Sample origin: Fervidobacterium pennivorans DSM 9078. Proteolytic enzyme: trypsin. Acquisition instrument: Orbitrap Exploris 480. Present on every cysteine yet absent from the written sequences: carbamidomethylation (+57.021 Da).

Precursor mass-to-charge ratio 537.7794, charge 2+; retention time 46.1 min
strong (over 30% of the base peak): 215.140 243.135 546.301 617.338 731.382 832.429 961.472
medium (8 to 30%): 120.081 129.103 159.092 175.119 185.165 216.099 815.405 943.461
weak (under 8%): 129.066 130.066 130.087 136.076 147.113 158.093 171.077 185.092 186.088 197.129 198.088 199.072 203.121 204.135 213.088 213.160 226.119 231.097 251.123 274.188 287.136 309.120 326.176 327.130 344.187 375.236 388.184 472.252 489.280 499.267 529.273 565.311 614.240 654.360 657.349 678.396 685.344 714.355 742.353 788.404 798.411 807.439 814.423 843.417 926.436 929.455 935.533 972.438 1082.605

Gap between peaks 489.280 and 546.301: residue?
A residue mass of 57.021, that of glycine (G), matches the observed gap of 57.021.

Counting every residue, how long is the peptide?
10 amino acid residues.

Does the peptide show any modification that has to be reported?
No modifications to list.

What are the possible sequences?
IETNAGNTVR, near certain, 99%

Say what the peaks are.
ion	m/z
internal AG	129.066
y1-NH3	158.093
y1	175.119
internal NA	186.088
internal TN-H2O	198.088
internal ET-H2O	213.088
a2	215.140
internal TN	216.099
internal ET	231.097
b2	243.135
y2	274.188
internal TNA	287.136
y3	375.236
y4-NH3	472.252
y4	489.280
precursor-NH3(2+)	529.273
y5	546.301
y6	617.338
y7-NH3	714.355
y7	731.382
y8-H2O	814.423
y8-NH3	815.405
y8	832.429
y9-H2O	943.461
y9	961.472

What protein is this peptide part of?
ABC-type dipeptide transport system, periplasmic component (Ferpe_1837, H9UEE5), residues 406 to 415.